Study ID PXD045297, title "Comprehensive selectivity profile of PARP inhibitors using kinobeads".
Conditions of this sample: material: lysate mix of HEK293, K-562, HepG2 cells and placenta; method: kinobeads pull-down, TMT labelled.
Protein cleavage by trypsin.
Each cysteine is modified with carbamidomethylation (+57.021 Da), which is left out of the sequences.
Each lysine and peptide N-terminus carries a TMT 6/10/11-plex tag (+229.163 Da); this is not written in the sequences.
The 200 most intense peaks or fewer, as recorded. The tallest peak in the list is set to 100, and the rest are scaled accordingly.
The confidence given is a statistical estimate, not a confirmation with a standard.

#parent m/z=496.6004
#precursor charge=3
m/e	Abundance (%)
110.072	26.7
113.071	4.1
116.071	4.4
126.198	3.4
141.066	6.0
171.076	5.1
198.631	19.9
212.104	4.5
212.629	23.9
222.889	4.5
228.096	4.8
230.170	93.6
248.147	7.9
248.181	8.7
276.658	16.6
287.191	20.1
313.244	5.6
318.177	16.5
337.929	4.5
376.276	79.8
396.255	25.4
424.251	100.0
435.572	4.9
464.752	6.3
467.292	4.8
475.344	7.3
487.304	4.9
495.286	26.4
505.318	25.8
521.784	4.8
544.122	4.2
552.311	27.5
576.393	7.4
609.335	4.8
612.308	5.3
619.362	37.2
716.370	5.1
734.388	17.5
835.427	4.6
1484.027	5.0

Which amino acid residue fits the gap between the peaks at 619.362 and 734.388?
The separation is 115.026, consistent with aspartate (D) at residue mass 115.027.

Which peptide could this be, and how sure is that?
#1 GHAGTTDNEK [99%]

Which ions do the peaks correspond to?
- 376.28: y1
- 505.32: y2
- 619.36: y3
- 734.39: y4
- 287.19: b1
- 424.25: b2
- 212.63: b2++
- 248.15: b3++
- 552.31: b4
- 276.66: b4++
- 487.30: y2-H2O
- 318.18: b5-H2O++
- 396.26: a2
- 467.29: a3
- 110.07: imm(H)
- 230.17: cleaved tag